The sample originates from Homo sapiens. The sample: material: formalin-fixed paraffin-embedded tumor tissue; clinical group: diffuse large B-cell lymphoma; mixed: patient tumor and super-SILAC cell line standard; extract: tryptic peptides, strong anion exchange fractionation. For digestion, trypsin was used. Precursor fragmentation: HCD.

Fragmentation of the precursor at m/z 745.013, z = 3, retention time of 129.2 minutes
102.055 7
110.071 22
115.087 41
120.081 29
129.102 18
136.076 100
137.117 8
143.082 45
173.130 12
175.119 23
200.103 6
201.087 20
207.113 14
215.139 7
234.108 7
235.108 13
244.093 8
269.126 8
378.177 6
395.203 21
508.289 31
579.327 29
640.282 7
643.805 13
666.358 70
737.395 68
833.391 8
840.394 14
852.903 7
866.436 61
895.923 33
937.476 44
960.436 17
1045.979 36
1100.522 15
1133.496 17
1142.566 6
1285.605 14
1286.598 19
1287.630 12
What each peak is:
* 102.06 = E immonium
* 115.09 = a2
* 120.08 = F immonium
* 136.08 = Y immonium
* 143.08 = b2
* 175.12 = y1
* 200.10 = b3
* 201.09 = int. AE
* 207.11 = int. SF-CO
* 235.11 = int. SF
* 244.09 = int. NE
* 378.18 = y3-NH3
* 395.20 = y3
* 508.29 = y4
* 579.33 = y5
* 666.36 = y6
* 737.40 = y7
* 833.39 = b8
* 866.44 = y8
* 895.92 = y16(2+)
* 937.48 = y9
* 960.44 = y17(2+)
* 1045.98 = y19(2+)
* 1100.52 = y10
* 1133.50 = b11
* 1285.61 = y12
* 1286.60 = y12 isotope
Peptide matches:
  AAGNESFRN(deam)GQYAEASALYGR | 0.75
  AAGNESFRNGQ(deam)YAEASALYGR | 0.25
The doubt is over which residue is modified.